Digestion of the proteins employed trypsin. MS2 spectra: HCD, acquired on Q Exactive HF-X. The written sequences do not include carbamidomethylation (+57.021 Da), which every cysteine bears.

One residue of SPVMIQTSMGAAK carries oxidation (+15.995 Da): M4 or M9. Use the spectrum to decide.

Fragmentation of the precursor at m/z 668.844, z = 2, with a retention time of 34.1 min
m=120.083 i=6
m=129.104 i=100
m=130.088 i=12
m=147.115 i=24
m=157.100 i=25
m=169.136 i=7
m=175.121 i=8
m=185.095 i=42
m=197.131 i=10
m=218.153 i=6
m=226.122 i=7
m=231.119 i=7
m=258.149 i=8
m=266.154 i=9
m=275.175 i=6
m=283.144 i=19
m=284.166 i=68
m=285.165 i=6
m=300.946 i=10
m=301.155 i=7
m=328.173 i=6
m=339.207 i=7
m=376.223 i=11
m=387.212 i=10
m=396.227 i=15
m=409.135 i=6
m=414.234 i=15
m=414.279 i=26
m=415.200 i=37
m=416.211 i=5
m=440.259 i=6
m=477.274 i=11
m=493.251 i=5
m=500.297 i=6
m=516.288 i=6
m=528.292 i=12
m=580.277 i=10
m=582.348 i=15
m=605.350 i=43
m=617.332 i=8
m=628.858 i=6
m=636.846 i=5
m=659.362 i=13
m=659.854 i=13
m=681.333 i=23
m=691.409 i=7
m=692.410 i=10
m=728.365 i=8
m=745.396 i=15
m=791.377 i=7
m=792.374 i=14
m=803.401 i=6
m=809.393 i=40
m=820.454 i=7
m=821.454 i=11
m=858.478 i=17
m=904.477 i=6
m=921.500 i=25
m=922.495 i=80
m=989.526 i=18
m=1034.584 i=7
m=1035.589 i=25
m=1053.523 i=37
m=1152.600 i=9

The position is M9, as in SPVMIQTSM[Oxidation]GAAK. It is M9, and not M4, that fits b5 at 528.292, y7 at 681.333 and y8 at 809.393.

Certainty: secure
Peaks accounted for: 129.104 y1-H2O, 130.088 y1-NH3, 147.115 y1, 157.100 a2, 185.095 b2, 218.153 y2, 266.154 b3-H2O, 284.166 b3, 328.173 int PVM, 493.251 y5, 500.297 a5, 516.288 y6-CH4SO, 528.292 b5, 617.332 y7-CH4SO, 636.846 parent-CH4SO^2+, 681.333 y7, 745.396 y8-CH4SO, 791.377 y8-H2O, 792.374 y8-NH3, 809.393 y8, 858.478 y9-CH4SO, 904.477 y9-H2O, 989.526 y10-CH4SO, 1053.523 y10, 1152.600 y11